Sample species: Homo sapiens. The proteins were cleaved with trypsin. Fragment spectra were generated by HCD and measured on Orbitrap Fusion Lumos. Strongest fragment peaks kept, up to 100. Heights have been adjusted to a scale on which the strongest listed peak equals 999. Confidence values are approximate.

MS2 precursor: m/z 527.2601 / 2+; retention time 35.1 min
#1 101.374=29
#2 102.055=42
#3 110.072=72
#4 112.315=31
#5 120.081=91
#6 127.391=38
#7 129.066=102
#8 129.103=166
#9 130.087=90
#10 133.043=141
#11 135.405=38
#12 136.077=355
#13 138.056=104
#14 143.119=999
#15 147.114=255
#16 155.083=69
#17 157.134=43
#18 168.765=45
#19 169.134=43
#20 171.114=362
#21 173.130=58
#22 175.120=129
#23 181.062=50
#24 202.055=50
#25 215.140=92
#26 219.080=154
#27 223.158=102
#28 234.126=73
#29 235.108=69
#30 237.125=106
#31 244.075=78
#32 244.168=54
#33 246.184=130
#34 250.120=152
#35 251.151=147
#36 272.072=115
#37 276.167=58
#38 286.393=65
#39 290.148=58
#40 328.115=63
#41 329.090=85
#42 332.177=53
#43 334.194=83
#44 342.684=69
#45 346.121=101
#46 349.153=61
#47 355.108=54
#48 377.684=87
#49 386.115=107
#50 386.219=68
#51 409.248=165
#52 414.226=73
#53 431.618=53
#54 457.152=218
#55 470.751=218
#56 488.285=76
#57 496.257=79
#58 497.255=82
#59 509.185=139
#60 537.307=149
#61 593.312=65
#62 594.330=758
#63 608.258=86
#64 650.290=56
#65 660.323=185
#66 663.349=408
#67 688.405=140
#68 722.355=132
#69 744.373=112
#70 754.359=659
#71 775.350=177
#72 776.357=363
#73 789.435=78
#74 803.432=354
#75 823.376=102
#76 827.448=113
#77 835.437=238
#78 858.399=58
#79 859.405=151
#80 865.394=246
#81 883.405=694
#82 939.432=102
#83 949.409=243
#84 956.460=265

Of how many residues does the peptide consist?
Peptide length = 10 residues.

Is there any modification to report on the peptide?
Reportable modification: yes; carbamidomethylation on C4.

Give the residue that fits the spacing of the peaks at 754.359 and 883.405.
Observed 129.046, residue mass 129.043, matched to glutamate (E).

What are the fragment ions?
147.114 y1 +K
246.184 y2 +V
409.248 y3 +Y
537.307 y5 +GA
594.330 y6 +G
754.359 y7 +C[Carbamidomethyl]
377.684 y7 2+
883.405 y8 +E
171.114 b2 +GI
129.103 y1-H2O
130.087 y1-NH3
865.394 y8-H2O
143.119 a2
346.121 C[Carbamidomethyl]GGA internal
349.153 GGAY internal
102.055 Imm-E
133.043 Imm-C(cam)
136.077 Imm-Y

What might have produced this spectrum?
GIEC[Carbamidomethyl]GGAYVK
Probability correct: 99%

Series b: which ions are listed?
b2.

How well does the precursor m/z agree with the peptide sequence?
The mass error is +9.1 ppm, as the calculated m/z is 527.2553.

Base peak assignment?
Assignment for m/z 143.119: a2, i.e. the first 2 residues (GI), charge 1+, minus CO.

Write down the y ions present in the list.
y1, y2, y3, y5, y6, y7 and y8.